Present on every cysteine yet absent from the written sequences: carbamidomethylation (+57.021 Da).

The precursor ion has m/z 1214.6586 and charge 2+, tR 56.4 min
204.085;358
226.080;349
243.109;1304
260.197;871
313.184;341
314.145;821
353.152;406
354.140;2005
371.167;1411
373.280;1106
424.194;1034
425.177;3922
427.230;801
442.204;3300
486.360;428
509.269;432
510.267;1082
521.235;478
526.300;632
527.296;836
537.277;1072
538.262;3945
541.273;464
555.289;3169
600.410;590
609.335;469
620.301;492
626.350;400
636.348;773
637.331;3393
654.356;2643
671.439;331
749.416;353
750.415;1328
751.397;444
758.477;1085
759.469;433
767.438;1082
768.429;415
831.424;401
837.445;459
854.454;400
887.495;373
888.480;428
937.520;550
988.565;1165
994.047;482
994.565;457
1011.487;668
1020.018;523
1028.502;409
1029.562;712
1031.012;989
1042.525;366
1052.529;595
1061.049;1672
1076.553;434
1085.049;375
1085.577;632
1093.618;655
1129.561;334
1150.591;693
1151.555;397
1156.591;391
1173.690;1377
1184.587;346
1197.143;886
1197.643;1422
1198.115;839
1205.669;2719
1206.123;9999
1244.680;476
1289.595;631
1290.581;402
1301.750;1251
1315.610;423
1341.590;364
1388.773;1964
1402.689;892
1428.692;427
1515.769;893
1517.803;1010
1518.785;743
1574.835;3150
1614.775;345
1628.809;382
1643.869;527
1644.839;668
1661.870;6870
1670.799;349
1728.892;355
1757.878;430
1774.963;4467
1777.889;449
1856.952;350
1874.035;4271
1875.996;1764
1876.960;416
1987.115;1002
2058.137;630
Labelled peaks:
260.197	y2
373.280	y3
486.360	y4
600.410	y5
671.439	y6
758.477	y7
988.565	y9
1173.690	y11
1301.750	y13
1388.773	y14
1517.803	y15
1574.835	y16
1661.870	y17
831.424	y17^2
1774.963	y18
1874.035	y19
937.520	y19^2
1987.115	y20
994.047	y20^2
2058.137	y21
1029.562	y21^2
1093.618	y22^2
243.109	b2
371.167	b3
442.204	b4
555.289	b5
654.356	b6
767.438	b7
1184.587	b12
1757.878	b18
1028.502	b21^2
1085.049	b22^2
1643.869	y17-H2O
1644.839	y17-NH3
226.080	b2-NH3
353.152	b3-H2O
354.140	b3-NH3
424.194	b4-H2O
425.177	b4-NH3
537.277	b5-H2O
538.262	b5-NH3
636.348	b6-H2O
637.331	b6-NH3
749.416	b7-H2O
750.415	b7-NH3
837.445	b8-NH3
1020.018	b21-NH3^2
1076.553	b22-NH3^2
527.296	a5
1156.591	a12
1205.669	precursor-H2O^2
1206.123	precursor-NH3^2
314.145	internal-NQA
427.230	internal-NQAI
Candidates, best first:
#1 QNQAIVISGESGAGKTESANLLLK | 99%
PTMs: none
Formula: C103H178N30O37
Monoisotopic mass: 2427.2969 Da
Mass error: +2.4 ppm
Explained intensity: 76%
Bonds covered: 19 of 23
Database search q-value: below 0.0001
Residues the ladder does not order: Q1-N2, G14-K15, T16-E17, L23-K24

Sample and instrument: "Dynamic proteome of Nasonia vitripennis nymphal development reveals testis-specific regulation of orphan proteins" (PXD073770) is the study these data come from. The sample was sourced from Nasonia vitripennis. The protease here was trypsin. Source instrument: Q Exactive HF.